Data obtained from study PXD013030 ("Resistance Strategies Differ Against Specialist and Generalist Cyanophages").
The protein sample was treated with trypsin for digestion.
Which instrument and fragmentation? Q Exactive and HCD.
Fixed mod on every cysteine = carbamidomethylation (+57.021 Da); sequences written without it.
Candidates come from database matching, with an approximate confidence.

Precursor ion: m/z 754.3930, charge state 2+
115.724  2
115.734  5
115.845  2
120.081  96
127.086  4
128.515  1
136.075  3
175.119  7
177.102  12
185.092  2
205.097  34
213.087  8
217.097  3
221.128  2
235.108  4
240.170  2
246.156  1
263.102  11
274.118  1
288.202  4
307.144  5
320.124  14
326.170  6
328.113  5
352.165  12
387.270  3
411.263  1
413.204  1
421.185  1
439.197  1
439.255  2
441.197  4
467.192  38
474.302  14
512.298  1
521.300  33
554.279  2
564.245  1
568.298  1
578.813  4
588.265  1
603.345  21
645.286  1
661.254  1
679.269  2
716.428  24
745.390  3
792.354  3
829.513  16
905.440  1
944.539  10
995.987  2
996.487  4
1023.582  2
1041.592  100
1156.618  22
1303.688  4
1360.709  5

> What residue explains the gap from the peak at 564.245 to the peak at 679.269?
That is a gap of 115.024, so it matches aspartate (D) (residue mass 115.027).

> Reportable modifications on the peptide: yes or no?
No modification to report.

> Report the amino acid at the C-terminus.
It is arginine (R).

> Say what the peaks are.
175.119 y1
288.202 y2
387.270 y3
474.302 y4
603.345 y5
716.428 y6
829.513 y7
944.539 y8
1041.592 y9
521.300 y9^2
1156.618 y10
578.813 y10^2
1303.688 y11
1360.709 y12
205.097 b2
352.165 b3
467.192 b4
564.245 b5
679.269 b6
792.354 b7
905.440 b8
1023.582 y9-H2O
512.298 y9-H2O^2
661.254 b6-H2O
177.102 a2
439.197 a4
745.390 precursor-H2O^2
185.092 int DP-CO
213.087 int DP
235.108 int FD-CO
263.102 int FD
320.124 int GFD
326.170 int PDL
328.113 int DPD
439.255 int PDLL
441.197 int DPDL
568.298 int PDLLE
120.081 imm(F)

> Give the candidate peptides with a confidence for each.
FGFDPDLLESVLR (almost certain)